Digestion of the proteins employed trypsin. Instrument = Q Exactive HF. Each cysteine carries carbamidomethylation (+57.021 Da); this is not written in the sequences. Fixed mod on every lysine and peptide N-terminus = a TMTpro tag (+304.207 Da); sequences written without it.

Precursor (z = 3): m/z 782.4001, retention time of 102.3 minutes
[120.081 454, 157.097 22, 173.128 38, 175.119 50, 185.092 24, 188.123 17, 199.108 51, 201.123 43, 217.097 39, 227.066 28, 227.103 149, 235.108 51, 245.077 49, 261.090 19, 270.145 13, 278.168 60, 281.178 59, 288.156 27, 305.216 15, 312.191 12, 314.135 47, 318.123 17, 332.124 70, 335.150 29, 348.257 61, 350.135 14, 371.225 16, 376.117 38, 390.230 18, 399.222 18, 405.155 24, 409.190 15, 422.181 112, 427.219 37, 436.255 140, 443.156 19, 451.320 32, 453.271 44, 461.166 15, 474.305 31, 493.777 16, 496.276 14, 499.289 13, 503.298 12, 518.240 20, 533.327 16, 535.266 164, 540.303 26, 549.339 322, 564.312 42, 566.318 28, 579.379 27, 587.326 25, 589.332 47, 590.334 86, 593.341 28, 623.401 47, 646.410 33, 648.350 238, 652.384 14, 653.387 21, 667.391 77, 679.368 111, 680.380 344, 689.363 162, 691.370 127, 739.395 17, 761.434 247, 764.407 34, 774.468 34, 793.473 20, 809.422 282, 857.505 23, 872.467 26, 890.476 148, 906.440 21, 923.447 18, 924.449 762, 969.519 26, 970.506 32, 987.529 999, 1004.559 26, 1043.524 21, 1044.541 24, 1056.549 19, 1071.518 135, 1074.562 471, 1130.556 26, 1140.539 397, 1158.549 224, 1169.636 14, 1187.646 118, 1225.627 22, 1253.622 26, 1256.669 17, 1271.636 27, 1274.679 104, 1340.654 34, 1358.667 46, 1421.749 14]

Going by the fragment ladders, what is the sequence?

From precursor m/z 782.4001 and charge 3+, the neutral mass comes to 2344.178 Da.

Take water plus a proton (19.018) as the start and read the y series from the C-terminus:
y1 175.119: +156.101 = R
y2 335.150: +160.031 = C(+57.02)
y3 422.181: +87.031 = S
y4 535.266: +113.085 = L/I
y5 648.350: +113.084 = L/I
y6 761.434: +113.084 = L/I
y7 890.476: +129.042 = E
y8 987.529: +97.053 = P
y9 1074.562: +87.033 = S
y10 1187.646: +113.084 = L/I
y11 1274.679: +87.033 = S
y12 1421.749: +147.070 = F
From the last y ion to the whole peptide (MH+): 923.44 = an unassigned stretch

b ions, from the N-terminus, starting at a proton (1.007):
b1 436.255: +435.248 = M with the terminal +304.21
b2 549.339: +113.084 = L/I
b3 680.380: +131.041 = M
b4 809.422: +129.042 = E
b5 924.449: +115.027 = D
b6 1071.518: +147.069 = F
b7 1158.549: +87.031 = S
b8 1271.636: +113.087 = L/I
b9 1358.667: +87.031 = S

Matched to MLMEDFSLSPEIILSCR, 2344.180 Da calc. Caveat: nothing in these steps tells L from I.

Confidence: near certain
Assignments:
imm F 120.081
internal SP-28 157.097
internal SL-28 173.128
y1 175.119
internal SP 185.092
internal PE-28 199.108
internal SL 201.123
internal FS-18 217.097
internal ED-18 227.066
internal PE 227.103
internal FS 235.108
internal ED 245.077
internal ME 261.090
internal SLS-18 270.145
internal SLS 288.156
tag ion 305.216
internal SPE 314.135
y2-17 318.123
internal DFS-18 332.124
y2 335.150
internal DFS 350.135
internal MED 376.117
y3-17 405.155
y3 422.181
internal LSPE 427.219
b1 436.255
internal PEII 453.271
y4-17 518.240
y4 535.266
b2 549.339
y5 648.350
a3 652.384
internal PEIILS 653.387
b3 680.380
y6 761.434
b4 809.422
y7-18 872.467
y7 890.476
b5-18 906.440
b5 924.449
y8-18 969.519
y8-17 970.506
y8 987.529
a6 1043.524
y9-18 1056.549
b6 1071.518
y9 1074.562
a7 1130.556
b7-18 1140.539
b7 1158.549
y10-18 1169.636
y10 1187.646
b8-18 1253.622
y11-18 1256.669
b8 1271.636
y11 1274.679
b9-18 1340.654
b9 1358.667
y12 1421.749